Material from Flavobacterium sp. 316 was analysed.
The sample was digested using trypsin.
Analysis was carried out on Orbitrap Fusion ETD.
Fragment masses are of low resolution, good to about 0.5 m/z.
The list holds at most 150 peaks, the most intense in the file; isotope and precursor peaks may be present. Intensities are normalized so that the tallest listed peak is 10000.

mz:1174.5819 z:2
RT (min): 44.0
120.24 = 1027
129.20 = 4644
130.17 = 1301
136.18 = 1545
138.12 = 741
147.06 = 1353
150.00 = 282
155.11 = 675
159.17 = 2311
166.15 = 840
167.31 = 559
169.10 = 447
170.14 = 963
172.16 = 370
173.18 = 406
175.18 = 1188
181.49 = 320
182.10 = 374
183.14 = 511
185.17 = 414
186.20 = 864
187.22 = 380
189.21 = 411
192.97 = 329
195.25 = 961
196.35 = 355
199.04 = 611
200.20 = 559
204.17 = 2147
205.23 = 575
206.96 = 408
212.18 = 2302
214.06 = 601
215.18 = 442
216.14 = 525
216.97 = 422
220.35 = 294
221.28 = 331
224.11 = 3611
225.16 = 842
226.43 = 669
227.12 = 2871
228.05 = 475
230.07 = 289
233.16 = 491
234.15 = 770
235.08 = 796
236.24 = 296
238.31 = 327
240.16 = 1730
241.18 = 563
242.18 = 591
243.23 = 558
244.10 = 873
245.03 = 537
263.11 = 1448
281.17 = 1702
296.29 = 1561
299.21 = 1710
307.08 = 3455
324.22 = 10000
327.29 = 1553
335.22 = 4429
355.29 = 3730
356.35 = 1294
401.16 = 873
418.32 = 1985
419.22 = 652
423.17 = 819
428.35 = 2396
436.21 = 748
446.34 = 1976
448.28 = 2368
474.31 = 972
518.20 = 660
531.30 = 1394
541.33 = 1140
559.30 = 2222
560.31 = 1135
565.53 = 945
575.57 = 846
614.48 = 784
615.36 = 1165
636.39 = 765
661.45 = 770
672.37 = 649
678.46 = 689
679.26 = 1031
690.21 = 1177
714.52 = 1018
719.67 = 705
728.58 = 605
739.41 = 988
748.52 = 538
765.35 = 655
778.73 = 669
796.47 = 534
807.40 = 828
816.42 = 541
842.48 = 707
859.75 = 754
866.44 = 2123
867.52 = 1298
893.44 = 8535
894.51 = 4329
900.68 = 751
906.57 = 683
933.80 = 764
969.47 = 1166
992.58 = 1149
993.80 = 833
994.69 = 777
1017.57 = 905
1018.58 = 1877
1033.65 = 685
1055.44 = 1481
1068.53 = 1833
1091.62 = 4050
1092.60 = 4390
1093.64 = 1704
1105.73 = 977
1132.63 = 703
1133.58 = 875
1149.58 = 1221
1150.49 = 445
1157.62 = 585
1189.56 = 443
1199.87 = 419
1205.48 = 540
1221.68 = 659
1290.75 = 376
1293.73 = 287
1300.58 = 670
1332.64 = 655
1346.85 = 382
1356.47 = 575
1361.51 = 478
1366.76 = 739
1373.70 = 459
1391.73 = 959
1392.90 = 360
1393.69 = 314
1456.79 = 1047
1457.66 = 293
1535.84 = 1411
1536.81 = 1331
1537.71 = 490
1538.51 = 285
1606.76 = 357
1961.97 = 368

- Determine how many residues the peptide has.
  Residues: 21.

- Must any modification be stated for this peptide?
  Yes. Modification list: oxidation on M9.

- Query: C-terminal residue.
  Lysine, K.

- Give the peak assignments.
  147.06 (y1+), 204.17 (y2+), 335.22 (y3+), 448.28 (y4+), 739.41 (y7+), 796.47 (y8+), 893.44 (y9+), 992.58 (y10+), 1105.73 (y11+), 324.22 (b2+), 678.46 (b5+), 129.20 (y1-H2O+), 186.20 (y2-H2O+), 661.45 (b5-NH3+), 1535.84 (b13-NH3+), 1092.60 (b20-H2O++), 296.29 (a2+), 120.24 (imm. F), 136.18 (imm. Y), 894.51 (y9+ iso1), 1536.81 (b13-NH3+ iso1)

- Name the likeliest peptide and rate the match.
  1. WHPEKPYGM(+15.99)TLVPGGSFIMGK, high

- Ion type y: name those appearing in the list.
  y1, y2, y3, y4, y7, y8, y9, y10 and y11.

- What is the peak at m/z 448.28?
  The peak at m/z 448.28 is the ion y4+, which here means the last 4 residues (IMGK), charge 1+.

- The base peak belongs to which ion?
  Peak at m/z 324.22, assigned b2+: the first 2 residues (WH), charge 1+.

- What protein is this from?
  Gliding motility lipoprotein GldK (gldK, A0AA94F3B8, Flavobacterium columnare), residues 33 to 53 (shared; other genes: 3).